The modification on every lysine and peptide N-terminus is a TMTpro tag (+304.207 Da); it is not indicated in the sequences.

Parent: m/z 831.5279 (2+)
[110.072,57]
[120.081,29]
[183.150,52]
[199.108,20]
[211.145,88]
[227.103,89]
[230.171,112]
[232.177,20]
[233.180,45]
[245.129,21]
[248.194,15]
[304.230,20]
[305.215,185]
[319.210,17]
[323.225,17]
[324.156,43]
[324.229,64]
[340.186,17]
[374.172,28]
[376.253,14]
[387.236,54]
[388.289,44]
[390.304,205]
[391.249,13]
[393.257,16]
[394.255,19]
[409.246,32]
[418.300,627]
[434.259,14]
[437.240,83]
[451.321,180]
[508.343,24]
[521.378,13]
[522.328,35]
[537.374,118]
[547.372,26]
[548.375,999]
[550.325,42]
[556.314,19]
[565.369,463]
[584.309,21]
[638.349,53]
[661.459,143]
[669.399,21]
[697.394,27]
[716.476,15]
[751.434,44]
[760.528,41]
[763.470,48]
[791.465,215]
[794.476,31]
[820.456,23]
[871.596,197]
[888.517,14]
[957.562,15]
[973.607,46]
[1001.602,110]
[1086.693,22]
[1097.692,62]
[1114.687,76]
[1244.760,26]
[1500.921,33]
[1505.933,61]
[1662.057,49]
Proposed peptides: {"LFPEPLLPK": "99%"}
Mods: only the fixed ones | Molecular formula: C69[13C]14H134N12[15N]4O18 | Monoisotopic mass: 1661.0413 Da | Mass error: -0.0 ppm | Intensity explained: 81% | Bonds covered: 7 of 8 | Protein: [F-actin]-monooxygenase MICAL3 (MICAL3, Q7RTP6) | Position in protein: 1197-1205 | Organism: Homo sapiens | Precursor neutral mass: 1661.041 Da
Peak identities:
451.321,y(1)
548.375,y(2)
661.459,y(3)
871.596,y(5)
1097.692,y(7)
1244.760,y(8)
418.300,b(1)
565.369,b(2)
791.465,b(4)
888.517,b(5)
1001.602,b(6)
1114.687,b(7)
390.304,a(1)
537.374,a(2)
763.470,a(4)
973.607,a(6)
1086.693,a(7)
1662.057,parent
183.150,int(PL-CO)
199.108,int(PE-CO)
211.145,int(PL)
227.103,int(PE)
245.129,int(FP)
324.156,int(PEP)
324.229,int(PLL)
340.186,int(EPL)
374.172,int(FPE)
437.240,int(PEPL)
550.325,int(PEPLL)
120.081,imm F
305.215,cleaved tag

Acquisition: The sample analysed here came from Homo sapiens. The peptides result from digestion with trypsin. Data acquired on Q Exactive HF-X. Fragments with a clear isotope pattern were recalculated as singly charged ions.